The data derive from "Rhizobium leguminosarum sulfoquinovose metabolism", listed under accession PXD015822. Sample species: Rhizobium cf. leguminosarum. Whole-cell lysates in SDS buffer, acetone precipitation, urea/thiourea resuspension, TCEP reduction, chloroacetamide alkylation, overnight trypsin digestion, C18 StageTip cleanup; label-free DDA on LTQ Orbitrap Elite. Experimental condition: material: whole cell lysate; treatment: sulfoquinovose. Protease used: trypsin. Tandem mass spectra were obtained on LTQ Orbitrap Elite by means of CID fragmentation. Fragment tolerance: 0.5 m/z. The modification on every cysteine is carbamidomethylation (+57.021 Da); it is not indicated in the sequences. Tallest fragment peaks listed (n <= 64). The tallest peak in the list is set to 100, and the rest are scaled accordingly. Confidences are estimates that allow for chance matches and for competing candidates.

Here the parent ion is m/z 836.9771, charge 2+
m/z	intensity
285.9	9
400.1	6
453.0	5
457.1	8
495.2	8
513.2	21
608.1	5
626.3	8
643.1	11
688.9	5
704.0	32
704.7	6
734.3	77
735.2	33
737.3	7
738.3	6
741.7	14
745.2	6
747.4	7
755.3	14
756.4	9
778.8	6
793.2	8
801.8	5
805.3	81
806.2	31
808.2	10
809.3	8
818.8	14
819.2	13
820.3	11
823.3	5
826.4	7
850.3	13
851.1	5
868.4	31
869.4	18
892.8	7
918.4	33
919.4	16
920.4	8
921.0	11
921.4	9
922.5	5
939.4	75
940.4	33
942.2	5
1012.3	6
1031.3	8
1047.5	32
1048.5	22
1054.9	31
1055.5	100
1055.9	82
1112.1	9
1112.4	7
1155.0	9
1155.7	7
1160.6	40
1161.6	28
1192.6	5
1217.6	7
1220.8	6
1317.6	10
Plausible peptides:
  AITAGVIEIAPLAFMR [99%]
Modified residues: none
Precursor mass error: +0.9 ppm
Matched intensity: 58%
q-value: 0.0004
Observed mass: 1671.940 Da
Annotation:
285.9	9	b3
400.1	6	?
453.0	5	y3
457.1	8	?
495.2	8	b6-H2O
513.2	21	b6
608.1	5	b7-H2O
626.3	8	b7
643.1	11	?
688.9	5	?
704.0	32	?
704.7	6	?
734.3	77	y6
735.2	33	y6 M+1
737.3	7	b8-H2O
738.3	6	?
741.7	14	?
745.2	6	?
747.4	7	?
755.3	14	b8
756.4	9	b8 M+1
778.8	6	?
793.2	8	?
801.8	5	?
805.3	81	y7
806.2	31	y7 M+1
808.2	10	?
809.3	8	?
818.8	14	?
819.2	13	?
820.3	11	?
823.3	5	?
826.4	7	?
850.3	13	b9-H2O
851.1	5	b9-H2O M+1
868.4	31	b9
869.4	18	b9 M+1
892.8	7	?
918.4	33	y8
919.4	16	y8 M+1
920.4	8	?
921.0	11	?
921.4	9	b10-H2O
922.5	5	b10-H2O M+1
939.4	75	b10
940.4	33	b10 M+1
942.2	5	?
1012.3	6	?
1031.3	8	?
1047.5	32	y9
1048.5	22	y9 M+1
1054.9	31	?
1055.5	100	?
1055.9	82	?
1112.1	9	?
1112.4	7	?
1155.0	9	?
1155.7	7	?
1160.6	40	y10
1161.6	28	y10 M+1
1192.6	5	a13
1217.6	7	?
1220.8	6	b13
1317.6	10	?